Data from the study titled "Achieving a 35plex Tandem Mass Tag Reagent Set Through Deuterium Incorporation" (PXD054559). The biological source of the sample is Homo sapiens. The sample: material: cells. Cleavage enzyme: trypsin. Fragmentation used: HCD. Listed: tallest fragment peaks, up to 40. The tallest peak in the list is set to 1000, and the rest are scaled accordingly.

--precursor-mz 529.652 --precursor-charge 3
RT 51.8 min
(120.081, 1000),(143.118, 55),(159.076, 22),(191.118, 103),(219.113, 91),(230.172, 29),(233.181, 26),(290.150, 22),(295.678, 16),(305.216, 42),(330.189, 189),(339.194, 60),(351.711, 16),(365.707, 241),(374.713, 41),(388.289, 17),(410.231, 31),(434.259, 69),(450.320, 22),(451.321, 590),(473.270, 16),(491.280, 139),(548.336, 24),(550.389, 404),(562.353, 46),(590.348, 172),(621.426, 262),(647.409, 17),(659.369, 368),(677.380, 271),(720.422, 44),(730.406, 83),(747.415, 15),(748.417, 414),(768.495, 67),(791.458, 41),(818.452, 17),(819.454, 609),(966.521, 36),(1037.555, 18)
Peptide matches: {"(+304.21)-EGVSAAFAVK(+304.21)": 0.99}
Mods: a TMTpro tag on the N-terminus and a TMTpro tag on K10
Chemical formula: C60[13C]14H121N13[15N]4O20
Bonds covered: 9 of 9
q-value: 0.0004
Protein match: eIF5-mimic protein 2 (BZW1, Q7L1Q6)
Protein positions: 179-188
Observed mass: 1585.934 Da
Residues the ladder does not order: none
Interpreted peaks:
m/z 120.08: imm(F)
m/z 159.08: int SA
m/z 191.12: int AF-CO
m/z 219.11: int AF
m/z 290.15: int AAF
m/z 305.22: tag ion
m/z 434.26: b1
m/z 451.32: y1
m/z 473.27: b2-H2O
m/z 491.28: b2
m/z 550.39: y2
m/z 562.35: a3
m/z 590.35: b3
m/z 621.43: y3
m/z 659.37: b4-H2O
m/z 677.38: b4
m/z 720.42: a5
m/z 730.41: b5-H2O
m/z 748.42: b5
m/z 768.50: y4
m/z 791.46: a6
m/z 819.45: b6
m/z 966.52: b7
m/z 1037.56: b8